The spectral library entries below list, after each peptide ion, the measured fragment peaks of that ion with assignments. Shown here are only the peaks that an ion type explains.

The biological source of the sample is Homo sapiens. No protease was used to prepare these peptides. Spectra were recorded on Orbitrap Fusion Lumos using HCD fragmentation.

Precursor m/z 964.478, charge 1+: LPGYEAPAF
m/z = 518.224; rel = 999; annotation = int. PGYEA
m/z = 447.187; rel = 727; annotation = int. PGYE
m/z = 603.313; rel = 715; annotation = a6
m/z = 334.176; rel = 632; annotation = y3
m/z = 631.308; rel = 430; annotation = b6
m/z = 318.144; rel = 411; annotation = int. PGY
m/z = 403.234; rel = 316; annotation = a4
m/z = 560.272; rel = 298; annotation = b5
m/z = 120.081; rel = 274; annotation = imm(F)
m/z = 405.212; rel = 237; annotation = y4
m/z = 136.076; rel = 221; annotation = imm(Y)
m/z = 364.150; rel = 174; annotation = int. YEA
m/z = 532.277; rel = 166; annotation = a5
m/z = 183.149; rel = 152; annotation = a2
m/z = 268.166; rel = 145; annotation = b3
m/z = 211.144; rel = 137; annotation = b2
m/z = 431.228; rel = 135; annotation = b4
m/z = 851.393; rel = 124; annotation = y8
m/z = 542.260; rel = 115; annotation = b5-H2O
m/z = 240.134; rel = 86; annotation = int. APA
m/z = 421.171; rel = 83; annotation = int. GYEA
m/z = 350.134; rel = 79; annotation = int. GYE
m/z = 613.298; rel = 73; annotation = b6-H2O
m/z = 799.399; rel = 68; annotation = b8
m/z = 237.123; rel = 67; annotation = y2
Certainty: high, 99%